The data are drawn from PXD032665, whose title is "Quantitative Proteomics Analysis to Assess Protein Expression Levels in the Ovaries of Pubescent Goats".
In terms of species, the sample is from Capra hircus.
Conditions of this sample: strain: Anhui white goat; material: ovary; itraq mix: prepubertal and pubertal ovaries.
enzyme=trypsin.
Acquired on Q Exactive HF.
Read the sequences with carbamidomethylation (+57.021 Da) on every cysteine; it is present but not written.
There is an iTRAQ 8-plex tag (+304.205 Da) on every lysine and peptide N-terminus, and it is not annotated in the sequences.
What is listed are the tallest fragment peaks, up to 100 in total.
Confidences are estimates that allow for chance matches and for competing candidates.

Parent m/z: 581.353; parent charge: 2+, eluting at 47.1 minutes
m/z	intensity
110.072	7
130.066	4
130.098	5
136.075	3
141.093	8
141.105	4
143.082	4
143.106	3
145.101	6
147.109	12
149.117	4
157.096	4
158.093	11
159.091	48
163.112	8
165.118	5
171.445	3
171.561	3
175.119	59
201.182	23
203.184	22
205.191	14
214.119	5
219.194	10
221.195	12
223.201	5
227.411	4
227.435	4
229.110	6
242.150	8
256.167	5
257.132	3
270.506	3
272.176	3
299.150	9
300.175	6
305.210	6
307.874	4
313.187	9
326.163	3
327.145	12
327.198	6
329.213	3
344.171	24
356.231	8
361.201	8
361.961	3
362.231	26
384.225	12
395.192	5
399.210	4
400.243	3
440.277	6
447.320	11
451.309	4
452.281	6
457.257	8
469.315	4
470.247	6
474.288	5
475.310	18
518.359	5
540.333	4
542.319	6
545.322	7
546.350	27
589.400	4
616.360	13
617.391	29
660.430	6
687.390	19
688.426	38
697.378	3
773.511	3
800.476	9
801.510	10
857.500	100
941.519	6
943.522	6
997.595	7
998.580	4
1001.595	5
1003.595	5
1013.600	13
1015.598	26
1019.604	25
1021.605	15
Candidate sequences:
1) GLAAALWR, 99%
Modified residues: only the fixed ones | Formula: C47[13C]7H88N15[15N]O12 | Monoisotopic mass: 1160.6973 Da
Fragment ions: 158.093 y1-NH3, 159.091 Imm-W, 175.119 y1, 214.119 int AAA, 256.167 int LAA, 305.210 cleaved tag, 344.171 y2-NH3, 361.201 y2, 362.231 b1, 447.320 a2, 457.257 y3-NH3, 474.288 y3, 475.310 b2, 518.359 a3, 545.322 y4, 546.350 b3, 589.400 a4, 616.360 y5, 617.391 b4, 660.430 a5, 687.390 y6, 688.426 b5, 773.511 a6, 800.476 y7, 801.510 b6